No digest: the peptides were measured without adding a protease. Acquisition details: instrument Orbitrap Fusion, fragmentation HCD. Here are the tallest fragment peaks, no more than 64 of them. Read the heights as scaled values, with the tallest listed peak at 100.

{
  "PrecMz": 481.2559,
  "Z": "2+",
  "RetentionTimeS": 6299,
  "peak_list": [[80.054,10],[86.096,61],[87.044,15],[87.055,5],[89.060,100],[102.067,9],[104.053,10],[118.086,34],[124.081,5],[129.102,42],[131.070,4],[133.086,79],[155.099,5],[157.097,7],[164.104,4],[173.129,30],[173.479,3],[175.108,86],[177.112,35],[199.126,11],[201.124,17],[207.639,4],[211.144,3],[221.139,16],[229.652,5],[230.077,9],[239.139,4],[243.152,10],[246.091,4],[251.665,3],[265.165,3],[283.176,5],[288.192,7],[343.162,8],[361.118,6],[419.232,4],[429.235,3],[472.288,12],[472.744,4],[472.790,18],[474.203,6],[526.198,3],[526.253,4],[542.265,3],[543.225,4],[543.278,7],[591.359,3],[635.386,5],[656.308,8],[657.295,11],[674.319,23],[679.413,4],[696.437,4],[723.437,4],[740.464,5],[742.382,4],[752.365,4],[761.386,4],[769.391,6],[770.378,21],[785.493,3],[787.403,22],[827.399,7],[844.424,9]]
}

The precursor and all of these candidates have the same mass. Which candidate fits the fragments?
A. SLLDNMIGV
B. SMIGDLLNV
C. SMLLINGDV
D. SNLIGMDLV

SLLDNMIGV (A). The counts of b and y ions that match are 11 for A, 2 for B, 2 for C and 2 for D.

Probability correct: 0.99
Identified fragments: imm. L/I = 86.096 | imm. N = 87.055 | imm. M = 104.053 | y1 = 118.086 | y2-H2O = 157.097 | a2 = 173.129 | y2 = 175.108 | b2 = 201.124 | internal-DN = 230.077 | internal-NM = 246.091 | y3 = 288.192 | internal-LDN = 343.162 | internal-DNM = 361.118 | y4 = 419.232 | b4 = 429.235 | p-NH3^2 = 472.744 | internal-LDNM = 474.203 | b5-NH3 = 526.253 | b5 = 543.278 | b6-H2O = 656.308 | b6-NH3 = 657.295 | b6 = 674.319 | y7 = 761.386 | b7-H2O = 769.391 | b7-NH3 = 770.378 | b7 = 787.403 | b8-NH3 = 827.399 | b8 = 844.424